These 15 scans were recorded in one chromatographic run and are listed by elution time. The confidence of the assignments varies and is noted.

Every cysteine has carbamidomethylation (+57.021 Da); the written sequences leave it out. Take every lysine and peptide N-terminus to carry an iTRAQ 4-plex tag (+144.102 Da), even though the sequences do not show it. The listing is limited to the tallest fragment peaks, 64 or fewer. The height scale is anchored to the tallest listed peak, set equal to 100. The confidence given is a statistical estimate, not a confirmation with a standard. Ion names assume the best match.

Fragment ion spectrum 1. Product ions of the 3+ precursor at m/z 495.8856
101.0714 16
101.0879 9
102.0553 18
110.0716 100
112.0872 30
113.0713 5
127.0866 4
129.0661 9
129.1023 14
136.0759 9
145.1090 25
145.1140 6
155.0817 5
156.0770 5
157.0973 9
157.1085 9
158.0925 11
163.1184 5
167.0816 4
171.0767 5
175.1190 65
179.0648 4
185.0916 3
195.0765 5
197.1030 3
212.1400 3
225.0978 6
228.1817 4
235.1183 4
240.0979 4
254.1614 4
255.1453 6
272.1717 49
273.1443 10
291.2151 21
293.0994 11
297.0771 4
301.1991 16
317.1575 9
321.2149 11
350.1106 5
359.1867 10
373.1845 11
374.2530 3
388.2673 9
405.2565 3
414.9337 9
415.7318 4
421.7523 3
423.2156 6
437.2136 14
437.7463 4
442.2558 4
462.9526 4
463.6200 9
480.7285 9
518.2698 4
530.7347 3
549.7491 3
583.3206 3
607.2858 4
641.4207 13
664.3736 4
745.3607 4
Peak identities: y1 = 175.1190, y2 = 272.1717, b3++ = 273.1443, b5 = 745.3607, b5++ = 373.1845, b6++ = 437.2136, b7++ = 480.7285, y1-H2O = 157.1085, y1-NH3 = 158.0925, y2-H2O = 254.1614, y2-NH3 = 255.1453, b10-H3PO4++ = 607.2858, Q immonium = 101.0714, E immonium = 102.0553, R-NH3 immonium = 112.0872, cleaved tag = 145.1090
Peptide matches:
#1 ERDAEQSSS[Phospho]PR	0.90
#2 ERDAEQSS[Phospho]SPR	0.05
Same sequence; the site is what is uncertain.
Chemical formula: C52[13C]3H93N19[15N]O26P
Calculated monoisotopic mass: 1484.6379 Da
Intensity explained: 41%

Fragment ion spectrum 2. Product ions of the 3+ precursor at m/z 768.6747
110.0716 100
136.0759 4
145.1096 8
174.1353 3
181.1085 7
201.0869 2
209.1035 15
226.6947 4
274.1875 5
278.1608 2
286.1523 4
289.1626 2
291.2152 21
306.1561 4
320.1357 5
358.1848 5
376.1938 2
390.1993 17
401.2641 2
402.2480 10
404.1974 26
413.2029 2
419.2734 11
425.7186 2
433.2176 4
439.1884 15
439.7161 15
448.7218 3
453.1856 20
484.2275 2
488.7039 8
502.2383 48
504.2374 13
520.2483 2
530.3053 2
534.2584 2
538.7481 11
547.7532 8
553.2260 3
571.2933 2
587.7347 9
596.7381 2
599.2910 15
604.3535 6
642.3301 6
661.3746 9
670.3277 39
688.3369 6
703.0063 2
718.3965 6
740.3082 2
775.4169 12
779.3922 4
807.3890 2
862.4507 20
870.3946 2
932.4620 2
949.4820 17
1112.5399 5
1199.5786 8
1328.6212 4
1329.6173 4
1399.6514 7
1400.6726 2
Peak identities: y1 = 291.2152, y2 = 419.2734, y4 = 604.3535, y5 = 661.3746, y6 = 718.3965, y7 = 775.4169, y8 = 862.4507, y9 = 949.4820, y10 = 1112.5399, y11 = 1199.5786, y12 = 1328.6212, y13 = 1399.6514, b2 = 289.1626, b3 = 376.1938, b4 = 433.2176, b8++ = 453.1856, b9++ = 488.7039, b10++ = 553.2260, b11++ = 596.7381, y1-NH3 = 274.1875, y2-H2O = 401.2641, y2-NH3 = 402.2480, y3-NH3 = 530.3053, y9-NH3 = 932.4620, b3-H2O = 358.1848, b5-H3PO4 = 502.2383, b6-H3PO4 = 599.2910, b7-H3PO4 = 670.3277, b8-H3PO4 = 807.3890, b8-H3PO4++ = 404.1974, b9-H3PO4++ = 439.7161, b10-H3PO4++ = 504.2374, b11-H3PO4++ = 547.7532, b11-H2O++ = 587.7347, a1 = 174.1353, int. AH-CO = 181.1085, int. AE = 201.0869, int. AH = 209.1035, int. PAH = 306.1561, H immonium = 110.0716, Y immonium = 136.0759, cleaved tag = 145.1096, y12 M+1 = 1329.6173
Peptide matches:
#1 GSSGS[Phospho]PAHAESYSSGGGGQQK	0.99
Chemical formula: C85[13C]6H143N28[15N]2O38P
Calculated monoisotopic mass: 2303.0059 Da
Intensity explained: 84%

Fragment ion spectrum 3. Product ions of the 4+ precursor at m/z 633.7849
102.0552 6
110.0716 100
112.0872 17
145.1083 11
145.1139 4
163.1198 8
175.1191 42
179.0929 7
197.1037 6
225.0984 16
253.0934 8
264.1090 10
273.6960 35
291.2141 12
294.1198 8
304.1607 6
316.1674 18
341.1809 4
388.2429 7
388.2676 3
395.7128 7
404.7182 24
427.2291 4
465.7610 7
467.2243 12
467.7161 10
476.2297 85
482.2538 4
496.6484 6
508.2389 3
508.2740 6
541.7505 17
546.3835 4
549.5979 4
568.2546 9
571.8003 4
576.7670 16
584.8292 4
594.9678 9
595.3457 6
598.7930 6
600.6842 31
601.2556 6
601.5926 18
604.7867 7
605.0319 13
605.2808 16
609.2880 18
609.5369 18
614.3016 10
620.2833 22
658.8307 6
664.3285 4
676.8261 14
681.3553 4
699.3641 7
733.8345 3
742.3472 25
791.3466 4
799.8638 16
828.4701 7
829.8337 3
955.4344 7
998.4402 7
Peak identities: y1 = 175.1191, y2 = 304.1607, y5++ = 316.1674, b2 = 388.2429, b5 = 699.3641, b7++ = 476.2297, b8++ = 541.7505, y5-NH3 = 614.3016, y8-H3PO4++ = 508.2389, y9-H3PO4++ = 576.7670, y10-H3PO4++ = 620.2833, y11-H3PO4++ = 676.8261, y13-H3PO4++ = 799.8638, b3-NH3 = 508.2740, b5-H2O = 681.3553, b5-H2O++ = 341.1809, b7-H2O++ = 467.2243, b7-NH3++ = 467.7161, parent-H3PO4++++ = 609.2880, int. HS-CO = 197.1037, int. HS = 225.0984, int. HD = 253.0934, E immonium = 102.0552, H immonium = 110.0716, R-NH3 immonium = 112.0872, cleaved tag = 145.1083, parent-H3PO4++++ M+1 = 609.5369
Peptide matches:
#1 SRHSSHDMLSHS[Phospho]WEGNRER	0.95
Chemical formula: C97[13C]3H155N37[15N]O36PS
Calculated monoisotopic mass: 2531.0996 Da
Intensity explained: 60%

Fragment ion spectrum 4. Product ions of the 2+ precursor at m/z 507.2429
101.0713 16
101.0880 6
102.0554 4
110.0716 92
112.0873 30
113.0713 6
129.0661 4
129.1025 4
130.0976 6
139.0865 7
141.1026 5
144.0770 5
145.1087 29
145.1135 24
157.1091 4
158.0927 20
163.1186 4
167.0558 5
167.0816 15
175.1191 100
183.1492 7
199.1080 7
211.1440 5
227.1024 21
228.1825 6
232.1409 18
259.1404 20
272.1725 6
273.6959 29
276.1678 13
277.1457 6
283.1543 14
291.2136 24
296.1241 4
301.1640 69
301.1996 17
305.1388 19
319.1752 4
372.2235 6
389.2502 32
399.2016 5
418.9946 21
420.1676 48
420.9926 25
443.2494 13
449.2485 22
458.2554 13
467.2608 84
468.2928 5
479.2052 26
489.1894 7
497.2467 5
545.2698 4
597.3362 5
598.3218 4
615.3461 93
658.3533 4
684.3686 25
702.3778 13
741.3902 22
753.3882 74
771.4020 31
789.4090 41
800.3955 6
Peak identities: y1 = 175.1191, y2 = 276.1678, y3 = 389.2502, y5 = 615.3461, b1 = 232.1409, y1-H2O = 157.1091, y1-NH3 = 158.0927, y2-NH3 = 259.1404, y3-NH3 = 372.2235, y5-H2O = 597.3362, y5-NH3 = 598.3218, y6-H3PO4 = 684.3686, b2-H3PO4 = 301.1640, b6-H3PO4 = 741.3902, parent-H3PO4++ = 458.2554, E immonium = 102.0554, R-NH3 immonium = 112.0873, cleaved tag = 145.1087
Peptide matches:
#1 SS[Phospho]PELTR	0.95
Chemical formula: C36[13C]3H69N11[15N]O17P
Calculated monoisotopic mass: 1012.4712 Da
Intensity explained: 39%

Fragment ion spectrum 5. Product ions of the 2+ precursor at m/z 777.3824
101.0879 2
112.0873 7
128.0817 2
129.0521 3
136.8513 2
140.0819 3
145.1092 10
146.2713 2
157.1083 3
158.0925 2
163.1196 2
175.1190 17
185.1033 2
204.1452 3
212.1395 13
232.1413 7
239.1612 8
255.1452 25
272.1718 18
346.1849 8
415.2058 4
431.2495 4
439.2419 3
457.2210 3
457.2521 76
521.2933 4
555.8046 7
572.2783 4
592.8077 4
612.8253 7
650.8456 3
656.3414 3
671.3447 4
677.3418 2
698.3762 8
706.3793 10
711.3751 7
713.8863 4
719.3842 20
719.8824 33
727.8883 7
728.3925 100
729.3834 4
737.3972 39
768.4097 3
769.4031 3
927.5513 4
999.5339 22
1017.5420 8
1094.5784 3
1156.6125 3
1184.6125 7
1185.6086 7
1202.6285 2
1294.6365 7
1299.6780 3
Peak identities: y1 = 175.1190, y2 = 272.1718, y4 = 457.2521, y5 = 572.2783, y6 = 671.3447, y9++ = 521.2933, b1 = 232.1413, b2 = 346.1849, y1-H2O = 157.1083, y1-NH3 = 158.0925, y2-NH3 = 255.1452, y4-H2O = 439.2419, y10-H3PO4++ = 555.8046, y11-H3PO4++ = 612.8253, b3-H3PO4 = 415.2058, b8-H3PO4 = 999.5339, b10-H3PO4 = 1184.6125, b10-H3PO4++ = 592.8077, a1 = 204.1452, parent-H3PO4++ = 728.3925, R-NH3 immonium = 112.0873, cleaved tag = 145.1092, b10-H3PO4 M+1 = 1185.6086
Peptide matches:
#1 SNS[Phospho]LTRVDGQPR	0.95
Chemical formula: C57[13C]3H105N21[15N]O24P
Calculated monoisotopic mass: 1552.7481 Da
Intensity explained: 61%

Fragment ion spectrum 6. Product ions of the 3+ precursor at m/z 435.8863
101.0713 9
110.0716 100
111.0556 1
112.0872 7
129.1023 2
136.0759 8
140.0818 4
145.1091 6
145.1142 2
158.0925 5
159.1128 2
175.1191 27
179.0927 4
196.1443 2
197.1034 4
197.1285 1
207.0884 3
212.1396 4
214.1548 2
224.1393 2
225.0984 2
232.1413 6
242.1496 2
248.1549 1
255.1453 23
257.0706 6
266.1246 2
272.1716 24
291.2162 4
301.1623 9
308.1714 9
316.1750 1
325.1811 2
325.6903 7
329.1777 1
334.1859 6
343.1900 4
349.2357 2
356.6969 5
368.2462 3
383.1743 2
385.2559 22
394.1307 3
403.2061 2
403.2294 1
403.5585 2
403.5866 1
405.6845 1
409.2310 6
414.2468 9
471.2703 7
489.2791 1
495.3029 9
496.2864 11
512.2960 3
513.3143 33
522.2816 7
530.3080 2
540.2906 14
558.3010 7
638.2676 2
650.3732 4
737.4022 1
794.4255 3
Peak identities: y1 = 175.1191, y2 = 272.1716, y3 = 385.2559, y4 = 513.3143, y5 = 650.3732, y5++ = 325.6903, y6 = 737.4022, y7 = 794.4255, b1 = 232.1413, y1-NH3 = 158.0925, y2-NH3 = 255.1453, y4-H2O = 495.3029, y4-NH3 = 496.2864, b2-H3PO4 = 301.1623, b3-H3PO4 = 414.2468, b4-H3PO4 = 471.2703, b5-H3PO4 = 558.3010, b5-H2O = 638.2676, parent-H3PO4+++ = 403.2294, int. SH-CO = 197.1034, int. SH-H2O = 207.0884, int. QL-CO = 214.1548, int. SH = 225.0984, int. QL = 242.1496, int. HQ = 266.1246, Q immonium = 101.0713, H immonium = 110.0716, R-NH3 immonium = 112.0872, cleaved tag = 145.1091
Peptide matches:
#1 SS[Phospho]LGSHQLPR	0.95
Chemical formula: C49[13C]3H89N17[15N]O19P
Calculated monoisotopic mass: 1304.6360 Da
Intensity explained: 75%

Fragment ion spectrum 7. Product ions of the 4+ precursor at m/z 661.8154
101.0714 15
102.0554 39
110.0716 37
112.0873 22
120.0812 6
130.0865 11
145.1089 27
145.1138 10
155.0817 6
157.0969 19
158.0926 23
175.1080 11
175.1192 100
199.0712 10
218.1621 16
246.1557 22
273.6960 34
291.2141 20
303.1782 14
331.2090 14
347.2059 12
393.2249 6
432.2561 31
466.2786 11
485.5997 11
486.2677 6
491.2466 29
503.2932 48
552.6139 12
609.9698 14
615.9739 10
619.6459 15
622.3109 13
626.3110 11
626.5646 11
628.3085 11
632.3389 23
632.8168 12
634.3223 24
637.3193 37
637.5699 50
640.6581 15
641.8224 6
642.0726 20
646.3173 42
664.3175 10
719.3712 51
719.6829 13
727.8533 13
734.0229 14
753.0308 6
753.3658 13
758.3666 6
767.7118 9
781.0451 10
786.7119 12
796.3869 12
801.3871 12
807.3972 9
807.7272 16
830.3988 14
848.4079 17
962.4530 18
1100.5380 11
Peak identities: y1 = 175.1192, y3 = 331.2090, y4 = 432.2561, y5 = 503.2932, y6 = 632.3389, y7 = 719.3712, y8 = 848.4079, y9 = 962.4530, b1 = 246.1557, b2 = 347.2059, b5 = 646.3173, y1-NH3 = 158.0926, y5-NH3 = 486.2677, y8-H2O = 830.3988, y20-H3PO4++ = 1100.5380, b5-H2O = 628.3085, a1 = 218.1621, parent-H3PO4++++ = 637.3193, int. GV = 157.0969, E immonium = 102.0554, R-NH3 immonium = 112.0873, cleaved tag = 145.1089, parent-H3PO4++++ M+1 = 637.5699
Peptide matches:
#1 TTPSDVERDRTS[Phospho]LNESEATGVR	0.60
#2 TTPSDVERDRT[Phospho]SLNESEATGVR	0.35
Same sequence; the site is what is uncertain.

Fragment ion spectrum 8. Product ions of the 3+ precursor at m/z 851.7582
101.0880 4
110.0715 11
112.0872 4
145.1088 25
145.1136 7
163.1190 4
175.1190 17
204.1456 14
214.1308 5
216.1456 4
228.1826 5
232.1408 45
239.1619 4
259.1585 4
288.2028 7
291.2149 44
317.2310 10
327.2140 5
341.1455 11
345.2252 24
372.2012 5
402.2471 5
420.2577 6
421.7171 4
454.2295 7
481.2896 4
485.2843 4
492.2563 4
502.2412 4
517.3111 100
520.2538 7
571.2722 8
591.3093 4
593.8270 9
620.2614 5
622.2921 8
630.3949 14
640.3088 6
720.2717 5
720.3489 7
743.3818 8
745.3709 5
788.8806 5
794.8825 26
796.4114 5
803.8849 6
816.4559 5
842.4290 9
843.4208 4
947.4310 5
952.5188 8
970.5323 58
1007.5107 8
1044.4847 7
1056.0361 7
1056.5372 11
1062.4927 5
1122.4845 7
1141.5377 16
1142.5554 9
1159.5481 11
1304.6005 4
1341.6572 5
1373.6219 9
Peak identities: y1 = 291.2149, y2 = 420.2577, y3 = 517.3111, y3++ = 259.1585, y4 = 630.3949, y6 = 816.4559, y8 = 970.5323, b1 = 232.1408, b2 = 345.2252, y2-H2O = 402.2471, y8-H2O = 952.5188, y14-H3PO4++ = 796.4114, y18-H3PO4++ = 1007.5107, y19-H3PO4++ = 1056.0361, b2-H2O = 327.2140, b10-H3PO4++ = 593.8270, b13-H3PO4++ = 743.3818, a1 = 204.1456, a2 = 317.2310, int. PGGE = 341.1455, int. PGGEL = 454.2295, int. PPSTH = 520.2538, int. PRS[Phospho]PSD = 720.2717, H immonium = 110.0715, R-NH3 immonium = 112.0872, cleaved tag = 145.1088, y19-H3PO4++ M+1 = 1056.5372
Peptide matches:
#1 SLPPSTHPRS[Phospho]PSDPGGELPEK	0.80
#2 SLPPST[Phospho]HPRSPSDPGGELPEK	0.10
#3 SLPPS[Phospho]THPRSPSDPGGELPEK	0.10
Same sequence; the site is what is uncertain.

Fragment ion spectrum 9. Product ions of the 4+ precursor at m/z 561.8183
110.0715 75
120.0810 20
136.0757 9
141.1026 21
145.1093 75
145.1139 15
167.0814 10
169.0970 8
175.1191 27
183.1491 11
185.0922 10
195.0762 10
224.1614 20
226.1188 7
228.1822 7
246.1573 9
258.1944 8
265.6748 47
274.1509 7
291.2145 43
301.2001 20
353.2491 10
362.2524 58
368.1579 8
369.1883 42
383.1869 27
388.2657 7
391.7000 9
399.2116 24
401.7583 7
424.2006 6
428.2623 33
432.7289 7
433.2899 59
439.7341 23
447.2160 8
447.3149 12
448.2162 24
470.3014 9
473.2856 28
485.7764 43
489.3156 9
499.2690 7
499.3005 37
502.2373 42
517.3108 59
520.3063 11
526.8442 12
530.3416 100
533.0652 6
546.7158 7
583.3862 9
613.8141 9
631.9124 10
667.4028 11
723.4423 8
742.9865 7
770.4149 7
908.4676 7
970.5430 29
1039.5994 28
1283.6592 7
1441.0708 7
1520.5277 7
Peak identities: y1 = 291.2145, y2 = 362.2524, y3 = 433.2899, y4 = 530.3416, y4++ = 265.6748, y5 = 667.4028, y6++ = 470.3014, y7++ = 526.8442, y8++ = 583.3862, y9++ = 631.9124, b1 = 258.1944, b4 = 517.3108, y11-H3PO4++ = 723.4423, b3-H2O = 428.2623, b4-H2O = 499.3005, a4 = 489.3156, int. AP-CO = 141.1026, int. PS-H2O = 167.0814, int. AP = 169.0970, int. PS = 185.0922, H immonium = 110.0715, cleaved tag = 145.1093
Peptide matches:
#1 LSTAPSNS[Phospho]PILKHPAAK	0.80
#2 LSTAPS[Phospho]NSPILKHPAAK	0.15
Same sequence; the site is what is uncertain.

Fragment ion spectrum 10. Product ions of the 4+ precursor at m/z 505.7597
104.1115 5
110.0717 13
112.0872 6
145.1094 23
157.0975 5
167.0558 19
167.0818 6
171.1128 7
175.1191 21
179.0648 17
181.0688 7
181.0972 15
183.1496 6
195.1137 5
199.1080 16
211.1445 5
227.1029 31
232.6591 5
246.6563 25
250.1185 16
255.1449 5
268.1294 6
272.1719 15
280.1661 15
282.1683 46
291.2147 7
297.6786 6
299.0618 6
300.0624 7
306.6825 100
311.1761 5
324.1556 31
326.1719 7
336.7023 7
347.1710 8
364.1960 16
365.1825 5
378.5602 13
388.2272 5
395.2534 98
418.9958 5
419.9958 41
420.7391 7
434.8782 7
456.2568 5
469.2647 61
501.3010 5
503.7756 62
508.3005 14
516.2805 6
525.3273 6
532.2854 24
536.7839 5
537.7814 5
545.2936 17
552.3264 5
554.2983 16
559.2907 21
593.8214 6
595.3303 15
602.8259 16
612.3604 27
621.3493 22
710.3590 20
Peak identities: y1 = 175.1191, y2 = 272.1719, y4 = 525.3273, y5 = 612.3604, y5++ = 306.6825, y6++ = 364.1960, y7++ = 420.7391, y8++ = 469.2647, y11+++ = 434.8782, b1 = 282.1683, b2 = 395.2534, b3++ = 246.6563, b4 = 621.3493, b4++ = 311.1761, y2-NH3 = 255.1449, y4-NH3 = 508.3005, y5-NH3 = 595.3303, y5-H2O++ = 297.6786, y6-NH3 = 710.3590, y9-H3PO4++ = 503.7756, y10-H3PO4++ = 554.2983, y11-H3PO4++ = 602.8259, int. PT-CO = 171.1128, int. PT-H2O = 181.0972, int. IP-CO = 183.1496, int. PP = 195.1137, int. PT = 199.1080, int. IP = 211.1445, int. PE = 227.1029, int. PEP = 324.1556, int. PLD = 326.1719, H immonium = 110.0717, R-NH3 immonium = 112.0872, cleaved tag = 145.1094
Peptide matches:
#1 HIPEPPTS[Phospho]PLDSPRPR	0.95
Chemical formula: C83[13C]3H139N25[15N]O28P
Calculated monoisotopic mass: 2019.0061 Da
Intensity explained: 72%

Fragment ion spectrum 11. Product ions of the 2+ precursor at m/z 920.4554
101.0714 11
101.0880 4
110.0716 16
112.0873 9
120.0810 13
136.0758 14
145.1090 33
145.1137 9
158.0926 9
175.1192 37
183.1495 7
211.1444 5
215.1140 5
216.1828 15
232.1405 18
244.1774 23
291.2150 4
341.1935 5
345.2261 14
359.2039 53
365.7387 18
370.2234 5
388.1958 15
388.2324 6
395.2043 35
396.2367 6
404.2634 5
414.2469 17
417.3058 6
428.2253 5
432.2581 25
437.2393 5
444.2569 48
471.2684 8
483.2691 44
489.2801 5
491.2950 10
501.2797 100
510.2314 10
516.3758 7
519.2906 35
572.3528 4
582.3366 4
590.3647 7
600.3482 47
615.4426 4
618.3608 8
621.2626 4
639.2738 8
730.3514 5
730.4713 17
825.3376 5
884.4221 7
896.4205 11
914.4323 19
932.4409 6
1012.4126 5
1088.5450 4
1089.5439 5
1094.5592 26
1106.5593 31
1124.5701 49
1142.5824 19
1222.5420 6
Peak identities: y1 = 175.1192, y3 = 359.2039, y10 = 1012.4126, y12 = 1222.5420, b1 = 244.1774, b2 = 345.2261, b3 = 432.2581, b4 = 519.2906, b5 = 618.3608, y1-NH3 = 158.0926, y3-H2O = 341.1935, y4-H3PO4 = 428.2253, y8-H3PO4 = 730.3514, y10-H3PO4 = 914.4323, y12-H3PO4 = 1124.5701, b3-H2O = 414.2469, b4-H2O = 501.2797, b5-H2O = 600.3482, a1 = 216.1828, a3 = 404.2634, a4 = 491.2950, a5 = 590.3647, int. PL-CO = 183.1495, int. PL = 211.1444, R-NH3 immonium = 112.0873, cleaved tag = 145.1090
Peptide matches:
#1 VTSSVPLPSGGTSS[Phospho]PSR	0.95
Chemical formula: C71[13C]3H127N21[15N]O30P
Calculated monoisotopic mass: 1838.8897 Da
Intensity explained: 54%

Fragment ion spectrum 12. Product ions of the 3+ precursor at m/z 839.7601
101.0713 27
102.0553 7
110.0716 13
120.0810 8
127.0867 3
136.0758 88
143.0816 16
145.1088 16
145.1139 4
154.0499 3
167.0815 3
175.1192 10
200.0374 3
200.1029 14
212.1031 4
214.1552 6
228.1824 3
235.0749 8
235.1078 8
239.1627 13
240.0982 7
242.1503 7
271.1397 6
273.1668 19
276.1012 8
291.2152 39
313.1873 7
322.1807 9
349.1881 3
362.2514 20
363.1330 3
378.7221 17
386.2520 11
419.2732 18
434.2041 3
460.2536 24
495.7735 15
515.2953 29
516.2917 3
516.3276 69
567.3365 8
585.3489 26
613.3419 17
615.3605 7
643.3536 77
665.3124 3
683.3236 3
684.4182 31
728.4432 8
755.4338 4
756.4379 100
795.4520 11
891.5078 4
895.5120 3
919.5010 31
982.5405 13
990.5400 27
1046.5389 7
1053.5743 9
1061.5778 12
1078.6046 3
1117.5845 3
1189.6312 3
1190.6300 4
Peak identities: y1 = 291.2152, y2 = 362.2514, y3 = 419.2732, y4 = 516.3276, y5 = 683.3236, b1 = 273.1668, b2 = 386.2520, b3 = 515.2953, b4 = 643.3536, b5 = 756.4379, b6 = 919.5010, b7 = 990.5400, b8 = 1061.5778, b9 = 1189.6312, y5-H3PO4 = 585.3489, y5-H2O = 665.3124, y6-H3PO4 = 684.4182, y9-H3PO4 = 1046.5389, y10-H3PO4 = 1117.5845, a4 = 615.3605, a5 = 728.4432, a6 = 891.5078, int. AA = 143.0816, int. AQ = 200.1029, int. QL-CO = 214.1552, int. SM[Oxidation] = 235.0749, int. YA = 235.1078, int. QL = 242.1503, int. AAQ = 271.1397, int. M[Oxidation]Q = 276.1012, int. AQL = 313.1873, int. SM[Oxidation]Q = 363.1330, int. YAAQ = 434.2041, Q immonium = 101.0713, E immonium = 102.0553, Y immonium = 136.0758, cleaved tag = 145.1088, b9 M+1 = 1190.6300
Peptide matches:
#1 QIEQLYAAQLASM[Oxidation]QVS[Phospho]PGAK	0.99
Chemical formula: C101[13C]6H178N27[15N]2O36PS
Calculated monoisotopic mass: 2516.2590 Da
Intensity explained: 78%

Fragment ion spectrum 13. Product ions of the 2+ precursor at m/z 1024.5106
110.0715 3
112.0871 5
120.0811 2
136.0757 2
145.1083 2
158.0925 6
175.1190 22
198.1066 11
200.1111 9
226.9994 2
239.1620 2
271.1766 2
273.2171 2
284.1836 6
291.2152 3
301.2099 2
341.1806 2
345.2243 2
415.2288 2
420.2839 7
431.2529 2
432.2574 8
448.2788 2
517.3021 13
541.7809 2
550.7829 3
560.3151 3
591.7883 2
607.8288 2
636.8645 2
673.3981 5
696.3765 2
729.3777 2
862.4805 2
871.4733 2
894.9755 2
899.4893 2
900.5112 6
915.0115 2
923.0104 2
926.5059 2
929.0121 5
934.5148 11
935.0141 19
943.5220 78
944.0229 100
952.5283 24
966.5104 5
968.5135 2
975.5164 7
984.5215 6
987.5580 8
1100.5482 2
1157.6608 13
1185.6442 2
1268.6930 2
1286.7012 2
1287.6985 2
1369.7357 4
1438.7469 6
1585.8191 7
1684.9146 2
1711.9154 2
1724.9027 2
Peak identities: y1 = 175.1190, y3 = 345.2243, y4 = 432.2574, y5 = 560.3151, y6 = 673.3981, y9 = 987.5580, y11 = 1157.6608, y12 = 1286.7012, b1 = 301.2099, b2 = 448.2788, y1-NH3 = 158.0925, y2-NH3 = 271.1766, y4-NH3 = 415.2288, y12-H2O = 1268.6930, y13-CH4SO = 1369.7357, b2-NH3 = 431.2529, b3-H3PO4 = 517.3021, a1 = 273.2171, a2 = 420.2839, parent-H3PO4++ = 975.5164, R-NH3 immonium = 112.0871, F immonium = 120.0811, cleaved tag = 145.1083, y12 M+1 = 1287.6985
Peptide matches:
#1 RFS[Phospho]M[Oxidation]EGISNILQSGIR	0.99
Chemical formula: C81[13C]3H143N25[15N]O29PS
Calculated monoisotopic mass: 2047.0044 Da
Intensity explained: 27%

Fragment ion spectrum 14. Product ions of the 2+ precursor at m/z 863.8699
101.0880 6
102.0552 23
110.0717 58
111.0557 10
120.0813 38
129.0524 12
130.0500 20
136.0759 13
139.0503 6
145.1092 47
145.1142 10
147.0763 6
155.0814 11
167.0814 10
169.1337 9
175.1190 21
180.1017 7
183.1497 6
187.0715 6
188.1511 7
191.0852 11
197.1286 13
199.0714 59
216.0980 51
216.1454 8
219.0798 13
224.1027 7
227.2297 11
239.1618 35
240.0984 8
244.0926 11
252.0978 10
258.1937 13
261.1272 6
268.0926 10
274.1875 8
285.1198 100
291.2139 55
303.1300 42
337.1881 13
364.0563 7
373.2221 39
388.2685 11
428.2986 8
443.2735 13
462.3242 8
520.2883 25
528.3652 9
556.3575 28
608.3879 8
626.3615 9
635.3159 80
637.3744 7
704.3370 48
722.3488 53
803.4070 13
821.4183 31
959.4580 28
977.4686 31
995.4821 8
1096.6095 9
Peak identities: y1 = 147.0763, b1 = 258.1937, b2 = 373.2221, b3 = 520.2883, b4 = 635.3159, b5 = 722.3488, b6 = 821.4183, b8 = 995.4821, y1-NH3 = 130.0500, y2-H3PO4 = 216.0980, y3-H3PO4 = 303.1300, b5-H2O = 704.3370, b6-H2O = 803.4070, b8-H2O = 977.4686, F immonium = 120.0813, cleaved tag = 145.1092
Peptide matches:
#1 IDFDSVSSIM[Oxidation]ASS[Phospho]Q	0.90
#2 IDFDSVSSIM[Oxidation]AS[Phospho]SQ	0.05
Same sequence; the site is what is uncertain.
Chemical formula: C66[13C]3H112N16[15N]O30PS
Calculated monoisotopic mass: 1725.7290 Da
Intensity explained: 42%

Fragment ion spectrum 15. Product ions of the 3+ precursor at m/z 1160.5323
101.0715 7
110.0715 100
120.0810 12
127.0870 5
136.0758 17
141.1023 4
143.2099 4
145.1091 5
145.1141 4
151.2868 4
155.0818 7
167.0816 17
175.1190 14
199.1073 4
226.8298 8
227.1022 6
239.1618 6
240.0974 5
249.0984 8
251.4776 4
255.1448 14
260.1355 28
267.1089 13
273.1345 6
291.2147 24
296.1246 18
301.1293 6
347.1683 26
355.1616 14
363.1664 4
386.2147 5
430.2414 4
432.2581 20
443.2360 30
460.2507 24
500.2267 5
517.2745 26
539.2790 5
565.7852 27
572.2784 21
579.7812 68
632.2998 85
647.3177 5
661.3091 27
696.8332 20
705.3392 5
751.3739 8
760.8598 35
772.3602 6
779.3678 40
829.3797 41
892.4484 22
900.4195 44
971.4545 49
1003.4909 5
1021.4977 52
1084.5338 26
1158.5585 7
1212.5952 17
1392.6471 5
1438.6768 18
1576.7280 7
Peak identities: y1 = 175.1190, y4 = 386.2147, y5 = 443.2360, y6 = 572.2784, y8 = 772.3602, y9 = 829.3797, y10 = 900.4195, y11 = 971.4545, y12 = 1084.5338, y13 = 1212.5952, b1 = 260.1355, b2 = 347.1683, b3 = 460.2507, b4 = 517.2745, b5 = 632.2998, b6 = 779.3678, b7 = 892.4484, b8 = 1021.4977, b9 = 1158.5585, b9++ = 579.7812, b10++ = 661.3091, b11 = 1392.6471, b11++ = 696.8332, b12++ = 760.8598, y2-NH3 = 255.1448, b8-H2O = 1003.4909, a3 = 432.2581, a6 = 751.3739, int. GP-CO = 127.0870, int. GP = 155.0818, int. PE-CO = 199.1073, int. PE = 227.1022, int. EH-H2O = 249.0984, int. EH = 267.1089, int. HY-CO = 273.1345, int. HY = 301.1293, int. PEQ = 355.1616, int. YAQ = 363.1664, int. HYAQ = 500.2267, int. PEQLA = 539.2790, Q immonium = 101.0715, H immonium = 110.0715, F immonium = 120.0810, Y immonium = 136.0758, cleaved tag = 145.1091
Peptide matches:
#1 DSLGDFIEHYAQLGPSS[Phospho]PEQLAAGAEEGGGPR	0.80
#2 DSLGDFIEHYAQLGPS[Phospho]SPEQLAAGAEEGGGPR	0.20
Same sequence; the site is what is uncertain.

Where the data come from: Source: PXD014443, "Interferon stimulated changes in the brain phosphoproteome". Sample source (organism): Mus musculus. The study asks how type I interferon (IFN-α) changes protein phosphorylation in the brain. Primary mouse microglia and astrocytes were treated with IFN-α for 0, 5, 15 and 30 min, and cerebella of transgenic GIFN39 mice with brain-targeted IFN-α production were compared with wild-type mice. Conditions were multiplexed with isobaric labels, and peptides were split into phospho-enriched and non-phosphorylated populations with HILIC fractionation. Recorded for this sample: material: primary astrocytes; extract: singly phosphorylated peptides; fraction: 2. The enzyme used for digestion was trypsin. Measured on Q Exactive.